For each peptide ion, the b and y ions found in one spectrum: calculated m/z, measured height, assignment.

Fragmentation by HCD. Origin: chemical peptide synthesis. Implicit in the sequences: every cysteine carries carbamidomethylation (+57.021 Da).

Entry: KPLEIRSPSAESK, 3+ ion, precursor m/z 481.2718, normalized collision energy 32
pic 147.113 / 10 y_1
pic 226.155 / 3 b_2
pic 234.145 / 31 y_2
pic 363.187 / 2 y_3
pic 434.225 / 1 y_4
pic 468.282 / 1 b_4
pic 487.767 / 10 y_9++
pic 540.314 / 2 b_10++
pic 552.288 / 9 y_10++
pic 604.835 / 9 b_11++
pic 608.830 / 19 y_11++
pic 618.309 / 2 y_6
pic 648.351 / 9 b_12++
pic 657.357 / 100 y_12++
pic 705.341 / 2 y_7
pic 861.442 / 1 y_8
pic 974.527 / 3 y_9
pic 1103.569 / 4 y_10
pic 1216.653 / 2 y_11

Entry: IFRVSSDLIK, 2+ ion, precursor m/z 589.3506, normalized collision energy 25
pic 147.113 / 86 y_1
pic 260.197 / 26 y_2
pic 261.160 / 2 b_2
pic 373.281 / 46 y_3
pic 403.214 / 7 b_7++
pic 417.261 / 5 b_3
pic 459.274 / 1 y_8++
pic 459.756 / 11 b_8++
pic 516.298 / 4 b_9++
pic 532.809 / 5 y_9++
pic 575.340 / 2 y_5
pic 603.361 / 3 b_5
pic 662.372 / 4 y_6
pic 690.393 / 2 b_6
pic 761.440 / 5 y_7
pic 805.420 / 78 b_7
pic 917.541 / 2 y_8
pic 918.504 / 94 b_8
pic 1031.588 / 100 b_9

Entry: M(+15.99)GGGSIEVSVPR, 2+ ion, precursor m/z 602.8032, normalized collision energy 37
pic 175.119 / 18 y_1
pic 205.064 / 55 b_2
pic 262.086 / 18 b_3
pic 272.172 / 74 y_2
pic 319.107 / 11 b_4
pic 371.240 / 15 y_3
pic 406.139 / 6 b_5
pic 458.272 / 71 y_4
pic 519.223 / 1 b_6
pic 557.341 / 81 y_5
pic 648.266 / 1 b_7
pic 686.383 / 100 y_6
pic 799.467 / 35 y_7
pic 886.499 / 21 y_8
pic 943.521 / 29 y_9
pic 1000.542 / 28 y_10
pic 1057.564 / 32 y_11

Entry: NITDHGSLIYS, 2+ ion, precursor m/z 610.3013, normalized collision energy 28
pic 106.050 / 6 y_1
pic 228.134 / 7 b_2
pic 269.113 / 83 y_2
pic 382.197 / 1 y_3
pic 419.706 / 4 b_8++
pic 476.248 / 4 b_9++
pic 553.280 / 1 y_10++
pic 557.780 / 2 b_10++
pic 581.268 / 4 b_5
pic 638.289 / 3 b_6
pic 725.321 / 9 b_7
pic 838.405 / 52 b_8
pic 951.489 / 100 b_9
pic 992.468 / 9 y_9
pic 1114.553 / 5 b_10